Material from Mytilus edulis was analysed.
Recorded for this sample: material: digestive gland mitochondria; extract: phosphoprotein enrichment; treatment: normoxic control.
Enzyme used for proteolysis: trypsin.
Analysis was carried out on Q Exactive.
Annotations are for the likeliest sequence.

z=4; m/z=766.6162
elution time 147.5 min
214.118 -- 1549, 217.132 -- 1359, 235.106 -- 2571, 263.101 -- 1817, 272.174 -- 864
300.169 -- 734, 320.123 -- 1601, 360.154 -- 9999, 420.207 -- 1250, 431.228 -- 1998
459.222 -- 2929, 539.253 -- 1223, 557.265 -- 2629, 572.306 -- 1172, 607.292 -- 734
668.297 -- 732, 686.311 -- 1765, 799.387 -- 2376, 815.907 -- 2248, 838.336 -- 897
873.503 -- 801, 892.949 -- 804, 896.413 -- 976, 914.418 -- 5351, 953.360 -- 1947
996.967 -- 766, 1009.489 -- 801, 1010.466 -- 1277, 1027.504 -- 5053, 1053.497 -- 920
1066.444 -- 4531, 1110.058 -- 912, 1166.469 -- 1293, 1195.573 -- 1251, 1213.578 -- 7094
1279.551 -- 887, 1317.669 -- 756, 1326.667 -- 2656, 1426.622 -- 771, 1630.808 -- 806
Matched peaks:
420.207,y4+
557.265,y5+ +H
686.311,y6+ +E
799.387,y7+ +I
914.418,y8+ +D
1027.504,y9+ +L
1213.578,y10+ +W
607.292,y10++
1326.667,y11+ +I
892.949,y15++
214.118,b2+ +NV
1166.469,b10+
1279.551,b11+ +I
539.253,y5-H2O+
668.297,y6-H2O+
896.413,y8-H2O+
1009.489,y9-H2O+
1010.466,y9-NH3+
1195.573,y10-H2O+
235.106,internal-FD-CO
263.101,internal-FD
272.174,internal-IW-CO
300.169,internal-IW
360.154,internal-PFD
459.222,internal-PFDV
572.306,internal-PFDVI
Candidate peptides: {"NVDANM[Oxidation]DKFDIPFDVIWLDIEHTDGK": "90%"}
Modifications: oxidation on M6 | Chemical formula: C137H203N33O45S | Calculated monoisotopic mass: 3062.4332 Da | Organism: Mytilus edulis